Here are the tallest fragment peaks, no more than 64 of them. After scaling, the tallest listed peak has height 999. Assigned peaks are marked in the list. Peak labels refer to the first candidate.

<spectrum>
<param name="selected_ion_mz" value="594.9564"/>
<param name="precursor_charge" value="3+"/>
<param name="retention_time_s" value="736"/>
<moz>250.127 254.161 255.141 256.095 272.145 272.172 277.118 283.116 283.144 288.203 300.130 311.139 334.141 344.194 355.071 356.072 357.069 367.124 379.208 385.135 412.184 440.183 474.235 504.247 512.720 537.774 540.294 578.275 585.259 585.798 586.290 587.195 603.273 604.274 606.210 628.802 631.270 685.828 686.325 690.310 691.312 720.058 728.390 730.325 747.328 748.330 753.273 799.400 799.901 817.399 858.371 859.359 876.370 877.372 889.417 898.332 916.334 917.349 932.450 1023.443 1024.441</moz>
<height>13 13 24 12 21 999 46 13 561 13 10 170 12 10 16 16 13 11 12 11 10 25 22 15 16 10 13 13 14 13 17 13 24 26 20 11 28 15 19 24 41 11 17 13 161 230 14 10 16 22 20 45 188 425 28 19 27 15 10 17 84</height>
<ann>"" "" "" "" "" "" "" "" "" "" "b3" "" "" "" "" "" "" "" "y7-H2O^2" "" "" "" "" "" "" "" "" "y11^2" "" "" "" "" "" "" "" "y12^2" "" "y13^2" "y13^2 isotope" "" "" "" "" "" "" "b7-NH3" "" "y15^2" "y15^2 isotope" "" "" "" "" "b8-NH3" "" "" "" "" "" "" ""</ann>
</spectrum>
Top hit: ANNINTHEGGSHLSGFK, low, 60%

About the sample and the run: The sample analysed here came from Myxococcus xanthus DK 1622. Sample details: strain: DK1622 background; material: cells. Peptides were generated by digestion with trypsin. Fragmentation by HCD; spectra measured on Orbitrap Exploris 480.